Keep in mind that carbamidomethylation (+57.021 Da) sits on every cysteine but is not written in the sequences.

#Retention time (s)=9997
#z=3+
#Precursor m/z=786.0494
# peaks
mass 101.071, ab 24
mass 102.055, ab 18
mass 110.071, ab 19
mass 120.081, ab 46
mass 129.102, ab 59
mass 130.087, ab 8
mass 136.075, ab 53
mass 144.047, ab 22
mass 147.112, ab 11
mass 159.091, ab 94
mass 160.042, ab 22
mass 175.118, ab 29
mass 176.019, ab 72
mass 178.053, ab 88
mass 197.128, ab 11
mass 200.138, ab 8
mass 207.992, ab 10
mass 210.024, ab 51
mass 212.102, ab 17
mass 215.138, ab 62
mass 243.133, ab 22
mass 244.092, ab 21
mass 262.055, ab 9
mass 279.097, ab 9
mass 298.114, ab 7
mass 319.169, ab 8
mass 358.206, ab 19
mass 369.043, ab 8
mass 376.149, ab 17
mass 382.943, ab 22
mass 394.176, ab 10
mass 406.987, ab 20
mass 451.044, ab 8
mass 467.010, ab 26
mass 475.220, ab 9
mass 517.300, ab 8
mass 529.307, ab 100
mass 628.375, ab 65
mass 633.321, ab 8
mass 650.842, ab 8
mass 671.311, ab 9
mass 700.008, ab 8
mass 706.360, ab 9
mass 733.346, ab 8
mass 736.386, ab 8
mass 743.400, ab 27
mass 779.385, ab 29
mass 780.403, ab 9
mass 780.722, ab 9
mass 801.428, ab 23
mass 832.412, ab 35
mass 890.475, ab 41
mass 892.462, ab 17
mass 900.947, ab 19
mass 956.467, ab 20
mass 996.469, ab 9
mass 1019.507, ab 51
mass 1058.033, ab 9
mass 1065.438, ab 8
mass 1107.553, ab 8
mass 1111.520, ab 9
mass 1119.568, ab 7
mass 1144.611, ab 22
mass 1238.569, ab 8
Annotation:
101.071: imm. Q
102.055: imm. E
120.081: imm. F
136.075: imm. Y
175.118: y(1)
319.169: y(3)
358.206: b(3)
376.149: int. PYD
475.220: int. PYDV
529.307: y(5)
628.375: y(6)
733.346: b(6)
743.400: y(7)
832.412: b(7)
890.475: y(8)
1019.507: y(9)
1238.569: b(10)
Candidates, best first: {"KTQPYDVYDQVEFDVPIGSR": 0.99}
Molecular formula: C106H158N26O35
Calculated monoisotopic mass: 2355.1383 Da
Precursor mass error: -5.1 ppm
Matched intensity: 36%
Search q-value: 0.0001
Protein match: NADH dehydrogenase [ubiquinone] iron-sulfur protein 2, mitochondrial (Ndufs2, Q91WD5)
Measured neutral mass: 2355.126 Da
Order not shown by the fragments: K1-Q3, P4-D6, Y8-Q10, P16-I17, G18-S19

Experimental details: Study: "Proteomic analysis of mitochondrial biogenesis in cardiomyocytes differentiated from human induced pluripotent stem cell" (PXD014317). Species listed for the study: Homo sapiens and Mus musculus. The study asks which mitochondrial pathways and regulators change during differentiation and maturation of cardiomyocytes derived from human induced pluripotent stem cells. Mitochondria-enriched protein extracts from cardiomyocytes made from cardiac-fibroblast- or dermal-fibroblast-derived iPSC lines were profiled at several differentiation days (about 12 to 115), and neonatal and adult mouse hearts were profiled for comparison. Recorded for this sample: material: heart; time: neonatal (postnatal day 1); extract: mitochondria-enriched protein extract. Proteins were subjected to digestion with trypsin. Data acquired on Q Exactive.